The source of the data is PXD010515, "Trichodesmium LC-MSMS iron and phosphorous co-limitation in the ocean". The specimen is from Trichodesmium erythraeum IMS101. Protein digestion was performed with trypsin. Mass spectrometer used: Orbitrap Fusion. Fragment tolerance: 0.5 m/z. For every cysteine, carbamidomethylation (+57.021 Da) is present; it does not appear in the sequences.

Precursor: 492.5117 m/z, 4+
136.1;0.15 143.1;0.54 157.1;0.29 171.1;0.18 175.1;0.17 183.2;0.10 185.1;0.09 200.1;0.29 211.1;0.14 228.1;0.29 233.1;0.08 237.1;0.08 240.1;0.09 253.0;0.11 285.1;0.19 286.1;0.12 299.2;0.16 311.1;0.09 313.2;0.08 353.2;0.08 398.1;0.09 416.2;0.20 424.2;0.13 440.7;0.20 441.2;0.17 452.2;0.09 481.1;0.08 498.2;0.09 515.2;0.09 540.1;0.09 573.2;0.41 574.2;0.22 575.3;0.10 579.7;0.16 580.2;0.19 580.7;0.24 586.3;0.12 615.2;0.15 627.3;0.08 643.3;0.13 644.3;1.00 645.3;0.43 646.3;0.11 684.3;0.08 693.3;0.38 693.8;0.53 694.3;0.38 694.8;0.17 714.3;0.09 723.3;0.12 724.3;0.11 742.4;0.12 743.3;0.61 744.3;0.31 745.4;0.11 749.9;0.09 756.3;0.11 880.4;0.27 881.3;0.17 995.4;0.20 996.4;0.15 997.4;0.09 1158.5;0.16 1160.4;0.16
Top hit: GLNLALGGIYDHVAGGFHR
Estimated confidence: 0.99
Monoisotopic mass: 1966.0173 Da
Cleavages seen: 12 of 18
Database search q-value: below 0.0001
Protein match: Spermatogenesis-associated protein 20-like TRX domain-containing protein (Tery_0863, Q117Q5)
Species: Trichodesmium erythraeum
Precursor neutral mass: 1966.018 Da
Stretches of unproven order: G1-L2, G7-I9, G15-H18
Peaks accounted for: y6 (644.3), y7 (743.3), a2 (143.1), y13^2 (693.8), y6 13C (645.3), y5 (573.2), y7 13C (744.3), y8 (880.4), y8^2 (440.7), y9 (995.4), y10^2 (580.2), b3 (285.1), b2 (171.1), y8 13C (881.3), y1 (175.1), y10 (1158.5), immonium Y (136.1), y9 13C (996.4), b5-NH3 (452.2), y14^2 (749.9), y9^2 or y4-H2O (498.2), b4 (398.1), y6-NH3 or y11-H2O^2 (627.3)